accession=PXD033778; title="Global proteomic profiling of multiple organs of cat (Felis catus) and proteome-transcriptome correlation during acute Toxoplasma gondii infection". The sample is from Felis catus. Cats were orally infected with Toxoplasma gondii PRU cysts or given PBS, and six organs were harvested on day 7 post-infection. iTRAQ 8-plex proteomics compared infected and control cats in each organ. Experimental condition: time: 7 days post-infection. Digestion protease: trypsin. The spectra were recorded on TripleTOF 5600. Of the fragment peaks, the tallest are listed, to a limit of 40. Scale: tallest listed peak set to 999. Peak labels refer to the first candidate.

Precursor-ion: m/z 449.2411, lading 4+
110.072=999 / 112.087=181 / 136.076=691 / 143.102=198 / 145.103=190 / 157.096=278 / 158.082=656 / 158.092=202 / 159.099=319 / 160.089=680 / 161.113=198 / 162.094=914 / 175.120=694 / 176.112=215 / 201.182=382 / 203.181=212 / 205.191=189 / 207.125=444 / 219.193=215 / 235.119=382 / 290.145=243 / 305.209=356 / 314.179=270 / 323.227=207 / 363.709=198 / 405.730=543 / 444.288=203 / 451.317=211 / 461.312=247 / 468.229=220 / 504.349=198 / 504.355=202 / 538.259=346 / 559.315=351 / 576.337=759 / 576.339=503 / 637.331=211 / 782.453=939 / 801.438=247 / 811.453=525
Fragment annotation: 110.072 -> imm H, 112.087 -> imm R-NH3, 158.092 -> y1-NH3, 175.120 -> y1, 290.145 -> y2, 363.709 -> b4-H2O²⁺, 461.312 -> b1, 559.315 -> b2-NH3, 576.339 -> b2
Sequence: (+304.21)-RDPAGHLPLQDDR [fairly confident, 90%]
Matched intensity: 24%
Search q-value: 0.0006
Protein match: alpha-mannosidase (MAN2C1, A0ABI7ZXZ3)
Protein's organism: Felis catus
Residues whose order the peaks leave open: P3-D11